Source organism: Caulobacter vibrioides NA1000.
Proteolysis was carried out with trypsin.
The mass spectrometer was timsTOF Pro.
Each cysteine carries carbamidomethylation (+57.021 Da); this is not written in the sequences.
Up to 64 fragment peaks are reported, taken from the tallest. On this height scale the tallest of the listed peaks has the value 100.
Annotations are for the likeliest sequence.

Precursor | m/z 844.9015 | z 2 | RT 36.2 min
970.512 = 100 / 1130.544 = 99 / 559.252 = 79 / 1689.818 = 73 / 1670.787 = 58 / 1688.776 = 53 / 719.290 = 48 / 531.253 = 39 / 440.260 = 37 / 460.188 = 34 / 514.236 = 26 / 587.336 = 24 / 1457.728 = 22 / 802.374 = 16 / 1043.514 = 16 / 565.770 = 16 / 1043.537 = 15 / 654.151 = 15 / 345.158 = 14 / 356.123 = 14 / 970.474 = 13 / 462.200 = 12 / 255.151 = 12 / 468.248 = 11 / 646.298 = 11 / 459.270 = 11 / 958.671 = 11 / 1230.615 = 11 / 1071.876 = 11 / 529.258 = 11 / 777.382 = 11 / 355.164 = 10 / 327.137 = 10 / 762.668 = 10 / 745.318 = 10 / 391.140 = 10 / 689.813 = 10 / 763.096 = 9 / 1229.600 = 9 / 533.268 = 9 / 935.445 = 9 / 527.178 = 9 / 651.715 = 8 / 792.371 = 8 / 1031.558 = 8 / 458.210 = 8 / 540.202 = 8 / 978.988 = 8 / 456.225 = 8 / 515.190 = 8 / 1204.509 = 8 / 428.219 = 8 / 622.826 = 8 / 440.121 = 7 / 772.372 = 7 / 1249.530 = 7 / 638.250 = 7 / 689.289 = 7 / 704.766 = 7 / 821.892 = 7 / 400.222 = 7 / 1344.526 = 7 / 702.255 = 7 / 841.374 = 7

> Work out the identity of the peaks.
y_4 440.260
y_5 587.336
y_9 970.512
y_10 1130.544
y_10^2 565.770
y_11 1229.600
y_13 1457.728
b_3 345.158
b_4 460.188
b_5 559.252
b_6 719.290
b_11 1249.530
y_8-H2O^2 428.219
int(VCPT) 458.210
int(PTNAF) 531.253
y_11 M+1 1230.615

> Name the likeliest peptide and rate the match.
1. ACLDVCPTNAFPAPR	confident

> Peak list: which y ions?
y4, y5, y9, y10, y11 and y13.

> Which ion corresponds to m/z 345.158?
m/z 345.158, ion b_3, the first 3 residues (ACL), charge 1+.

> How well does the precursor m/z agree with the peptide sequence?
Using the theoretical m/z of 844.8978, one obtains an error of +4.4 ppm.

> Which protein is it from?
Epoxyqueuosine reductase (queG, A0A0H3CD15), residues 204 to 218.